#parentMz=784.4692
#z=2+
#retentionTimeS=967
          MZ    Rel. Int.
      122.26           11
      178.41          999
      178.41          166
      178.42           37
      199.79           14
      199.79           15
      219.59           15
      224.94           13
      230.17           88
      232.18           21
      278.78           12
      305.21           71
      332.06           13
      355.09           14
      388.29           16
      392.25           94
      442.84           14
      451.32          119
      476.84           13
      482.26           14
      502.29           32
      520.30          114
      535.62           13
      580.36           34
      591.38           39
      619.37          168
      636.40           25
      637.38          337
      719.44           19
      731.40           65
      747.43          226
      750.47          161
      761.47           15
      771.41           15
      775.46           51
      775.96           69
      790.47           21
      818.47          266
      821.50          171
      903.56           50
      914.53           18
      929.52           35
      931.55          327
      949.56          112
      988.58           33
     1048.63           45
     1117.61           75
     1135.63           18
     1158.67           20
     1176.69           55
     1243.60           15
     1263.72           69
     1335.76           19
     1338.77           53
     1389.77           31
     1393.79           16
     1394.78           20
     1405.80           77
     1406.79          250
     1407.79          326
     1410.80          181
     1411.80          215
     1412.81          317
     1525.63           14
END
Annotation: y1 (451.32), y2 (580.36), y3 (637.38), y4 (750.47), y5 (821.50), y6 (949.56), y7 (1048.63), y8 (1176.69), b1 (392.25), b2 (520.30), b3 (619.37), b4 (747.43), b5 (818.47), b6 (931.55), b7 (988.58), b8 (1117.61), y8-H2O (1158.67), b2-H2O (502.29), b6-NH3 (914.53), a3 (591.38), a4 (719.44), a5 (790.47), a6 (903.56), prec-H2O++ (775.46), prec-NH3++ (775.96), tag ion (305.21)
Proposed peptides:
1) [TMTpro]-SQVQAIGEK[TMTpro] | 99%
Modified residues: a TMTpro tag on the N-terminus and a TMTpro tag on K9
Elemental formula: C56[13C]14H120N14[15N]4O21
Calculated mass: 1566.9227 Da
Backbone bonds with an ion: 8 of 8
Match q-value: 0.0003

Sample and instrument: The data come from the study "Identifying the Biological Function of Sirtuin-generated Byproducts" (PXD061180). The origin of the sample is Homo sapiens. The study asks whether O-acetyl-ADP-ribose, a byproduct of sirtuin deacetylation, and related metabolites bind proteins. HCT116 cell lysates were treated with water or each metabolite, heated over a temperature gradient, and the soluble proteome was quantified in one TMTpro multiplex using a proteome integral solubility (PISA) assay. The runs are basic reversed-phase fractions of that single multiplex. Sample conditions: strain: HCT116; material: cell lysate; extract: soluble fraction after 48-58 °C heat gradient; multiplexed treatments: water control, O-acetyl-ADP-ribose, ADP-ribose, nicotinamide, NAD, AMP (1 mM each). Proteins were cut into peptides with trypsin. The instrument in this experiment was Orbitrap Fusion Lumos; ions were fragmented by HCD.